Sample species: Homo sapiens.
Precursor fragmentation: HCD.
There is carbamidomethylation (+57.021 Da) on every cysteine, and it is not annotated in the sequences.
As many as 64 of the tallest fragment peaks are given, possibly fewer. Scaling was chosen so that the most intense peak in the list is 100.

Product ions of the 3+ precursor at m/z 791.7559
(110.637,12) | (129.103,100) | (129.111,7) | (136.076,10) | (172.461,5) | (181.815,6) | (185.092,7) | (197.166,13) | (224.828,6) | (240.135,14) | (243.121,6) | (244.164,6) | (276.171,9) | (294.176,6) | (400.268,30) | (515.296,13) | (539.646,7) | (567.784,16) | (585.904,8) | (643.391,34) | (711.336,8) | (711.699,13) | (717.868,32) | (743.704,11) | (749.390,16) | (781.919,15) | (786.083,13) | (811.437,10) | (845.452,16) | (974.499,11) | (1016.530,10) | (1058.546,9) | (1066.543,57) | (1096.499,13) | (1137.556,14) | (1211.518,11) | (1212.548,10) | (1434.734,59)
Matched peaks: [(129.103, "y(1)-H2O"), (136.076, "imm(Y)"), (185.092, "internal PS"), (244.164, "y(2)"), (276.171, "internal FK"), (400.268, "y(3)"), (515.296, "y(4)"), (643.391, "y(5)"), (717.868, "y(12)++"), (781.919, "y(13)++"), (786.083, "prec-NH3+++"), (811.437, "b(7)"), (845.452, "y(7)"), (974.499, "y(8)"), (1066.543, "y(18)++"), (1137.556, "y(9)"), (1434.734, "y(12)")]
Ranking:
#1 KITGTYFKPSLYESDKDRPK (99%)
Modified residues: none; Molecular formula: C108H169N27O33; Calculated monoisotopic mass: 2372.2376 Da; Cleavages seen: 10 of 19; Protein: Alsin (ALS2, Q96Q42); Protein's organism: Homo sapiens; Order not shown by the fragments: K1-I2, T3-F7, P9-L11, S14-D15, P19-K20